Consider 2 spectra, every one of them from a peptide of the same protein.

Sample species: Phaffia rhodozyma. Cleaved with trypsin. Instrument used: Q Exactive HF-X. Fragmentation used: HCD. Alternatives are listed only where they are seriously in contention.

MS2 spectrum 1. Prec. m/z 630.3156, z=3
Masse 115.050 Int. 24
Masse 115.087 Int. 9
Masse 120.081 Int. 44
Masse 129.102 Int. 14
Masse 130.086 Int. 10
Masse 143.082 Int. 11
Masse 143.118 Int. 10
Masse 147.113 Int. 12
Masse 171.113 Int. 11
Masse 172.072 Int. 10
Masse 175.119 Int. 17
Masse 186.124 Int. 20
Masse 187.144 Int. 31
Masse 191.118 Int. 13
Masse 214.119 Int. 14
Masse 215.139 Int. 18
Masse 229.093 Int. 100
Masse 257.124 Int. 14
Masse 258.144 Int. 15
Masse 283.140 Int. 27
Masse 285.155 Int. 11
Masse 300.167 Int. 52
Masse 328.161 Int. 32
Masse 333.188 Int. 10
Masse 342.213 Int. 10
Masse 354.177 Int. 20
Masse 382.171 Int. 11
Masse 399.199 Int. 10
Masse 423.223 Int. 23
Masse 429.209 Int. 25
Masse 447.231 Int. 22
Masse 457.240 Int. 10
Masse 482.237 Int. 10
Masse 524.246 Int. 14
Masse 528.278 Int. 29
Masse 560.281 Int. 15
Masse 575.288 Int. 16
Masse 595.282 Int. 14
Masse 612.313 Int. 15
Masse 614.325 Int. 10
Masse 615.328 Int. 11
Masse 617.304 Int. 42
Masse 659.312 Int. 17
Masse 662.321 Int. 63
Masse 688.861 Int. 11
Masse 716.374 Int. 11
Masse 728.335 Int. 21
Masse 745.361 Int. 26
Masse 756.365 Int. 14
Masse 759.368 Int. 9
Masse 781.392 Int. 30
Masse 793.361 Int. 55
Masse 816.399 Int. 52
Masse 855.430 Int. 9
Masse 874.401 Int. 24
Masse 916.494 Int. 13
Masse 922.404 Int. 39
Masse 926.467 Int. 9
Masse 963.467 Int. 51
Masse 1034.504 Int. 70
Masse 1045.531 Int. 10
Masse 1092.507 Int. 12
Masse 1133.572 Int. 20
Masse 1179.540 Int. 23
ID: GGNVADK[GG]VAFAQGHFEK
Chance of being right: 99%
What each peak is: y(1) = 147.113 | y(3) = 423.223 | y(4) = 560.281 | y(5) = 617.304 | y(6) = 745.361 | y(7) = 816.399 | y(8) = 963.467 | y(8) 2+ = 482.237 | y(9) = 1034.504 | y(10) = 1133.572 | y(13) 2+ = 781.392 | b(2) = 115.050 | b(3) = 229.093 | b(4) = 328.161 | b(5) = 399.199 | b(7) = 756.365 | b(8) = 855.430 | b(9) = 926.467 | y(1)-H2O = 129.102 | y(1)-NH3 = 130.086 | y(2)-H2O = 258.144 | y(6)-NH3 = 728.335 | b(5)-NH3 = 382.171 | a(4) = 300.167 | internal VA-CO = 143.118 | internal VA = 171.113 | internal GN = 172.072 | internal NV-CO = 186.124 | internal NV = 214.119 | internal AQG = 257.124 | internal NVA = 285.155 | internal K[GG]V = 342.213 | internal ADK[GG] = 429.209 | internal DK[GG]V = 457.240 | internal VADK[GG] = 528.278 | imm(F) = 120.081

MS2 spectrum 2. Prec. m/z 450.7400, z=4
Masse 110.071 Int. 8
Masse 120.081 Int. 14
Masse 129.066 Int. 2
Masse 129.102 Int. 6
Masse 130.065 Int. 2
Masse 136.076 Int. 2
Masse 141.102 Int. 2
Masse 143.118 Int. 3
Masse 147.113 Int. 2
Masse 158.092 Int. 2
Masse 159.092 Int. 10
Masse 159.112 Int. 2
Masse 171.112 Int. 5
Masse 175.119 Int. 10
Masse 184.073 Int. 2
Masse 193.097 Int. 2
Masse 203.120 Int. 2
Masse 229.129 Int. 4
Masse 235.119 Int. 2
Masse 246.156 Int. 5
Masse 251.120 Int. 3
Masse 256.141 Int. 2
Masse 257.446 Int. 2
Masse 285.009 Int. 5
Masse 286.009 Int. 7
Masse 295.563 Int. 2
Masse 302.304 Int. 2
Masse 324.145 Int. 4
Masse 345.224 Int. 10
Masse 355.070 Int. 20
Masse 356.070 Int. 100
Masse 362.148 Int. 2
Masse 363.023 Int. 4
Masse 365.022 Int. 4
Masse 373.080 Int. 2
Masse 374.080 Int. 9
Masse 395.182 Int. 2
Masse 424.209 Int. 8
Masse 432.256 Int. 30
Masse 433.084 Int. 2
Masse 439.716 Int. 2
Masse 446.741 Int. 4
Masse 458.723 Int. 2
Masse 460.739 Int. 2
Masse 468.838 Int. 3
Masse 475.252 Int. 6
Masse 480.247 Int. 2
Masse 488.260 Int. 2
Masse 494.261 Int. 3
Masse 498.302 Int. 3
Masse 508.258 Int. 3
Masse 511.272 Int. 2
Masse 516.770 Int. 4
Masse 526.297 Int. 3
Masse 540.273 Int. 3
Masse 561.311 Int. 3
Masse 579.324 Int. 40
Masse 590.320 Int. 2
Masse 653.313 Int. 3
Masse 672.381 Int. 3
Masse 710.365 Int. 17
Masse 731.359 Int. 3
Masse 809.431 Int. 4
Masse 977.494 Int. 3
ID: IGAWHPSK[GG]VMFSVAR
Chance of being right: 99%
What each peak is: y(1) = 175.119 | y(2) = 246.156 | y(3) = 345.224 | y(4) = 432.256 | y(5) = 579.324 | y(6) = 710.365 | y(7) = 809.431 | b(2) = 171.112 | y(1)-NH3 = 158.092 | y(2)-NH3 = 229.129 | y(5)-H2O = 561.311 | b(7)-H2O = 731.359 | a(2) = 143.118 | internal AWH = 395.182 | internal PSK[GG]V = 526.297 | imm(H) = 110.071 | imm(F) = 120.081 | imm(W) = 159.092

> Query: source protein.
60s ribosomal protein l3 (A0A0F7SSD0).

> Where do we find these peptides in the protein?
GGNVADKVAFAQGHFEK (186-202), IGAWHPSKVMFSVAR (253-267).

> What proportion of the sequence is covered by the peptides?
That is 32 of 388 residues, so 8%.